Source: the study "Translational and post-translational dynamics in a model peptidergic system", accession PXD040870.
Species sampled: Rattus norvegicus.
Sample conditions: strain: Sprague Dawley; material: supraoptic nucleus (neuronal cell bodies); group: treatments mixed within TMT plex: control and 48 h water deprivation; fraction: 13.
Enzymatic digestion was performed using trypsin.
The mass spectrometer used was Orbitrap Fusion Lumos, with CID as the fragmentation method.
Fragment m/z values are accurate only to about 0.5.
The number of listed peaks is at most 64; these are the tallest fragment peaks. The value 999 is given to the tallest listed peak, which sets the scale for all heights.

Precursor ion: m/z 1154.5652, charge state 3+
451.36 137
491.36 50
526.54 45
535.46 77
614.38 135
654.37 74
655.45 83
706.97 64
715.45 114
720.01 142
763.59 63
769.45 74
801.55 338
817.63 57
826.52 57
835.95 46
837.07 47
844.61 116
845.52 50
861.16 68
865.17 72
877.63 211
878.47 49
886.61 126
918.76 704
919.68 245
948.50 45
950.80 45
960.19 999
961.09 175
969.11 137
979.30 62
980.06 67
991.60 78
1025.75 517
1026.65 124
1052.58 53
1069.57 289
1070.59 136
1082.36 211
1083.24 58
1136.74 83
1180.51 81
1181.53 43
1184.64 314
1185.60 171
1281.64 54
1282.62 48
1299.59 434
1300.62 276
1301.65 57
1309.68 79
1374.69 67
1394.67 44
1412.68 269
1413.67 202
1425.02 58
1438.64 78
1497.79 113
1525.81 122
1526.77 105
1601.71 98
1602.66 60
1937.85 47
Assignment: [+304.2071]-SVYDGPEQEEYSTFIIDDPQETYK[+304.2071]
Match confidence: firm
Formula: C143[13C]14H231N29[15N]4O54; Theoretical neutral mass: 3460.6695 Da; Mass error: +1.2 ppm; Explained intensity: 69%; Bond coverage: 17 of 23; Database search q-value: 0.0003; Source protein: RAS p21 protein activator 3 (Rasa3, A0ABK0LSE9); Position in protein: 838-861; Organism: Rattus norvegicus; Neutral mass: 3460.674 Da
Fragment matches: 451.36 y1; 614.38 y2; 715.45 y3; 844.61 y4; 1069.57 y6; 535.46 y6(2+); 1184.64 y7; 1299.59 y8; 1412.68 y9; 706.97 y9(2+); 1525.81 y10; 763.59 y10(2+); 837.07 y11(2+); 491.36 b2; 654.37 b3; 769.45 b4; 1180.51 b8; 655.45 b9(2+); 1438.64 b10; 720.01 b10(2+); 1601.71 b11; 801.55 b11(2+); 969.11 b14(2+); 1025.75 b15(2+); 1082.36 b16(2+); 1394.67 y9-H2O; 835.95 b12-H2O(2+); 886.61 b13-H2O(2+); 960.19 b14-H2O(2+); 845.52 y4 13C; 1070.59 y6 13C; 1181.53 b8 13C; 1185.60 y7 13C; 1300.62 y8 13C; 1413.67 y9 13C; 1526.77 y10 13C; 1602.66 b11 13C